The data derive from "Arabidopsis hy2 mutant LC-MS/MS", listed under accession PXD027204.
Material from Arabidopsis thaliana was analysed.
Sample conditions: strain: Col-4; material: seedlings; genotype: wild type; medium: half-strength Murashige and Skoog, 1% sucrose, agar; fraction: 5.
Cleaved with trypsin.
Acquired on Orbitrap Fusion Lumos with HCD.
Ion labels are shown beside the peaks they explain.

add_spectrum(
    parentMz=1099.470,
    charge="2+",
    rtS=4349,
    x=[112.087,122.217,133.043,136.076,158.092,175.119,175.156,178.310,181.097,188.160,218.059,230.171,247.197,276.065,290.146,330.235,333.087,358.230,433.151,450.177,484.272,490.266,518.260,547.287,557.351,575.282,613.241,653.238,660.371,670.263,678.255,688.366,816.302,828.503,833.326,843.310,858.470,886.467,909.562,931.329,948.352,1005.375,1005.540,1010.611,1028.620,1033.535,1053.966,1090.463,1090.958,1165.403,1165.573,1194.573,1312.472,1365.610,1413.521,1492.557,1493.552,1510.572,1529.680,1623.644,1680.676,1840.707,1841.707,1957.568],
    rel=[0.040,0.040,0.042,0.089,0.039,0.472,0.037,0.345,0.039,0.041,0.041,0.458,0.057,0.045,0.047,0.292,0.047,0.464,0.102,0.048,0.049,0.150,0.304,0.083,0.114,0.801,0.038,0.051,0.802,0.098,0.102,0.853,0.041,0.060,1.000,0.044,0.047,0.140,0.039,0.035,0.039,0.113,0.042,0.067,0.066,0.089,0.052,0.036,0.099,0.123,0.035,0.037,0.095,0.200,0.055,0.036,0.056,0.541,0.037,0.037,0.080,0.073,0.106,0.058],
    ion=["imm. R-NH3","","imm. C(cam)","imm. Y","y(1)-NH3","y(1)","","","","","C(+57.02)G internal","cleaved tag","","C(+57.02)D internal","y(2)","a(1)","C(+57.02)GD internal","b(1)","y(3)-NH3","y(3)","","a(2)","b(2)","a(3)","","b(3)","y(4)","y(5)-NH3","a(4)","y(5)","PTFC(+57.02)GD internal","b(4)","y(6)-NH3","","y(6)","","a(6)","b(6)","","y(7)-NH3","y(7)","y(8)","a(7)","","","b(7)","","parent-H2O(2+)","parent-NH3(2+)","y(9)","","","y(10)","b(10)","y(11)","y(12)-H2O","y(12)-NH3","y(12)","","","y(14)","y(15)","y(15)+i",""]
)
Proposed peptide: (+229.16)-QC(+57.02)GLPTFC(+57.02)GDYGYC(+57.02)DR (secure, 99%)
Explained intensity: 87% | Backbone bonds with an ion: 15 of 15 | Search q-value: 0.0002 | Precursor neutral mass: 2196.925 Da | Order not shown by the fragments: none